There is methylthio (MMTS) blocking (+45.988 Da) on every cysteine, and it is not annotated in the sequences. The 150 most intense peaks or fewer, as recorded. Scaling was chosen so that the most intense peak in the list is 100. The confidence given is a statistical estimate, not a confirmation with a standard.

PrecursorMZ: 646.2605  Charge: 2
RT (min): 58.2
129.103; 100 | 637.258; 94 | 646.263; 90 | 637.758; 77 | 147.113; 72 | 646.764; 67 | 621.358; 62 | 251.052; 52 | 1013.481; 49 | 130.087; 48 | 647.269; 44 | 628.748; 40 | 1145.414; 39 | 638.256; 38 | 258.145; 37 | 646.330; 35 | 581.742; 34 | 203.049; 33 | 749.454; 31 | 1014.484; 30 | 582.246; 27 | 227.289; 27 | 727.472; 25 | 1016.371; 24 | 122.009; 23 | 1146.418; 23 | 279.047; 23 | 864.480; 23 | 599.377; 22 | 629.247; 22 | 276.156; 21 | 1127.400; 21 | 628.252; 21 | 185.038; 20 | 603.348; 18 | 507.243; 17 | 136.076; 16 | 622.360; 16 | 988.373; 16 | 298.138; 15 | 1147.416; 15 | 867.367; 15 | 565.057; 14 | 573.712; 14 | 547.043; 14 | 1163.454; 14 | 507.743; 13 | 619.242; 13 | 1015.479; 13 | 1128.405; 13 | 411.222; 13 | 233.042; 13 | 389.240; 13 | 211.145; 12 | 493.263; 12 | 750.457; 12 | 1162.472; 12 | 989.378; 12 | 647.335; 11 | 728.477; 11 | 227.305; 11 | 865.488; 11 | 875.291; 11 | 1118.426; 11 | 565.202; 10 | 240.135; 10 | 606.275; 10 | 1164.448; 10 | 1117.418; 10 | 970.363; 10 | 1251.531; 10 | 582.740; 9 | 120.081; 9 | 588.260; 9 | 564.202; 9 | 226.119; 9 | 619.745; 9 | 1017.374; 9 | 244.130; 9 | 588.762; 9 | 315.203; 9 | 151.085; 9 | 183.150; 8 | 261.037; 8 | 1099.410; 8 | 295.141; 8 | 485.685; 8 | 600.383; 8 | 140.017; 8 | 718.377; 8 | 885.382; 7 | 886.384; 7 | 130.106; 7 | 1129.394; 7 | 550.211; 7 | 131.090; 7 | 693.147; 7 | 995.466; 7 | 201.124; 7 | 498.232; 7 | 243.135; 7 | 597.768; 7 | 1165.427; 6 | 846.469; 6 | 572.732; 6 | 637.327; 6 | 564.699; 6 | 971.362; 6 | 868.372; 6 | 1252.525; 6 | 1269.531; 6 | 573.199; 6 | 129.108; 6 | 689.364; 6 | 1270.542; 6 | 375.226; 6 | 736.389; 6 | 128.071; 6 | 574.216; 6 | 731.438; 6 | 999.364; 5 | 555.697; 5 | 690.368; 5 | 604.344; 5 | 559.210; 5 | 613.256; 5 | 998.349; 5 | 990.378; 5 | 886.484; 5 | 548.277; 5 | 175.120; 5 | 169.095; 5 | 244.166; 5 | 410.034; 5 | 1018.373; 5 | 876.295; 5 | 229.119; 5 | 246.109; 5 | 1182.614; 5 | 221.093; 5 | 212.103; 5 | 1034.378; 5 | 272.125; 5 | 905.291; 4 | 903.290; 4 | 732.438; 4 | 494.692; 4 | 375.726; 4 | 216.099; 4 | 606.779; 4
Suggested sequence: ECCDKPLLEK plus a sodium ion in place of a proton (+21.982 Da), site not determined, probability 0.90
Protein's organism: Bos taurus
Neutral mass: 1290.506 Da
Matched peaks: 129.103 (y1-18); 637.258 (p-18^2+); 646.263 (p^2+); 637.758 (p-18^2+ isotope); 147.113 (y1); 646.764 (p^2+ isotope); 251.052 (a2); 1013.481 (y8); 130.087 (y1-17); 647.269 (p^2+ 2nd isotope); 1145.414 (b9); 638.256 (p-18^2+ 2nd isotope); 258.145 (y2-18); 581.742 (y9^2+); 1014.484 (y8 isotope); 582.246 (y9^2+ isotope); 727.472 (y6); 1016.371 (b8); 1146.418 (b9 isotope); 279.047 (b2); 864.480 (y7); 599.377 (y5); 276.156 (y2); 1127.400 (b9-18); 507.243 (y8^2+); 988.373 (a8); 1147.416 (b9 2nd isotope); 565.057 (b4); 547.043 (b4-18); 507.743 (y8^2+ isotope); 1015.479 (y8 2nd isotope); 1128.405 (b9-18 isotope); 389.240 (y3); 211.145 (internal PL); 1162.472 (y9); 989.378 (a8 isotope); 728.477 (y6 isotope); 865.488 (y7 isotope); 875.291 (a7); 1118.426 (a9 isotope); 1117.418 (a9); 564.202 (b9-18^2+); 1017.374 (b8 isotope); 183.150 (internal PL-28); 261.037 (b2-18); 600.383 (y5 isotope); 130.106 (y1-18 isotope); 131.090 (y1-17 isotope); 693.147 (b5); 995.466 (y8-18); 243.135 (internal LE); 846.469 (y7-18); 572.732 (y9-18^2+); 564.699 (b9-18^2+ isotope); 990.378 (a8 2nd isotope); 410.034 (b3-18); 1018.373 (b8 2nd isotope); 876.295 (a7 isotope); 903.290 (b7)

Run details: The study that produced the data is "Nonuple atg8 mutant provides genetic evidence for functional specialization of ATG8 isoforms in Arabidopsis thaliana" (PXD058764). Sample species: Arabidopsis thaliana. Sample details: strain: Col-0; material: seedlings, 7-day-old; extract: streptavidin pull-down of biotinylated proteins, on-bead trypsin digest. Peptides were generated by digestion with trypsin. MS instrument: Orbitrap Exploris 480 | fragmentation: HCD.